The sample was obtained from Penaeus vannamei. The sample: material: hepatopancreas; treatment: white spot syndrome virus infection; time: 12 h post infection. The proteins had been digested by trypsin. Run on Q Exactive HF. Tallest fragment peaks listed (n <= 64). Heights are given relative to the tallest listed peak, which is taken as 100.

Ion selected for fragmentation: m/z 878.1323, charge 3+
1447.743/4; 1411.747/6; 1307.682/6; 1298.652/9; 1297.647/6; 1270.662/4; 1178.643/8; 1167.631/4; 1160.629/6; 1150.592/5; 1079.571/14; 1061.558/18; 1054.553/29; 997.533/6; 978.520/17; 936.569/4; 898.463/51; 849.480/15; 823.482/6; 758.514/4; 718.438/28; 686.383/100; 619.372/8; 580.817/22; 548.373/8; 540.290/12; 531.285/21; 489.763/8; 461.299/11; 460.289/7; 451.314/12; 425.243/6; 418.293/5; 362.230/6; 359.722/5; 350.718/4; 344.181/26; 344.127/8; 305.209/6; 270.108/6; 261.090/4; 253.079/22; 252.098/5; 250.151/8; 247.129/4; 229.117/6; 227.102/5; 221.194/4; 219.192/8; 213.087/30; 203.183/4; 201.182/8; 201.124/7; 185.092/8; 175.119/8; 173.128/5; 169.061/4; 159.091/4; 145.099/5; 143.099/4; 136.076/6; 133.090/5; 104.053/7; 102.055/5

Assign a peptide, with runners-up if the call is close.
[iTRAQ8plex]-GVGTVMETVEGTLGVPDPETLAR (0.99)

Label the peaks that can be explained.
immonium E	102.055
immonium M	104.053
internal TV-28	173.128
y1	175.119
internal PD-28	185.092
internal TV	201.124
internal PD	213.087
internal PE	227.102
internal VE	229.117
internal ME	261.090
internal ETL	344.181
b1	362.230
y4	460.289
b2	461.299
b4	619.372
y6	686.383
b5	718.438
b6	849.480
y8	898.463
b7	978.520
y9	997.533
y10	1054.553
b8-18	1061.558
b8	1079.571
b9-18	1160.629
y11	1167.631
b9	1178.643
b10	1307.682
b12-18	1447.743

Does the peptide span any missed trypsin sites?
The peptide contains none.